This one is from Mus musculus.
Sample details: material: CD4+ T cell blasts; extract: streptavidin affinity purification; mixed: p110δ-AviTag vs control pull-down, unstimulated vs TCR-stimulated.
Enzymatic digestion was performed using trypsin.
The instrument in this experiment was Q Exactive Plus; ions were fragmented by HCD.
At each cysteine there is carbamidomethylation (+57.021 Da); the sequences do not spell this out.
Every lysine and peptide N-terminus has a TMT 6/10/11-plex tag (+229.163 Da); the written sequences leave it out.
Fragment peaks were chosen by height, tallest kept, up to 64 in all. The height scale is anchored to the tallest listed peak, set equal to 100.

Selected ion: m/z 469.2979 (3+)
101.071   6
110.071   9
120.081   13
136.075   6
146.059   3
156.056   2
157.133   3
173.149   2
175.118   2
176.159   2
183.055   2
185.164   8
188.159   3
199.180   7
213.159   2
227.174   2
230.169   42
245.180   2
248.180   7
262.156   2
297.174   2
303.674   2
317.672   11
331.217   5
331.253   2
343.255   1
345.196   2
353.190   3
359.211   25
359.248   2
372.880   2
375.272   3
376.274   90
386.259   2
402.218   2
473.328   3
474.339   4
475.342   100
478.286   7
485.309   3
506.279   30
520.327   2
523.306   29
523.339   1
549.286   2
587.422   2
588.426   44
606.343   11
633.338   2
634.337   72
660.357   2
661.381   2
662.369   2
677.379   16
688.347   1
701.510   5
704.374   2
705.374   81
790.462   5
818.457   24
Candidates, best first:
- EFQALIVK (confident)
Mods: only the fixed ones; Elemental formula: C61[13C]8H114N12[15N]2O16; Mass error: -2.0 ppm; Bond coverage: 7 of 7; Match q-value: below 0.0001; Protein match: Lysine-specific demethylase 3A (Kdm3a, Q6PCM1); Location: 169-176; Organism: Mus musculus; Observed mass: 1404.872 Da
Identified fragments:
- 475.34: y2
- 376.27: y1
- 705.37: b4
- 634.34: b3
- 588.43: y3
- 230.17: whole tag
- 506.28: b2
- 359.21: b1
- 818.46: b5
- 677.38: a4
- 120.08: F immonium
- 606.34: a3
- 185.16: internal IV-CO
- 199.18: internal LI-CO
- 478.29: a2
- 101.07: Q immonium
- 701.51: y4
- 331.22: a1
- 790.46: a5
- 227.17: internal LI
- 359.25: y1-NH3
- 213.16: internal IV
- 688.35: b4-NH3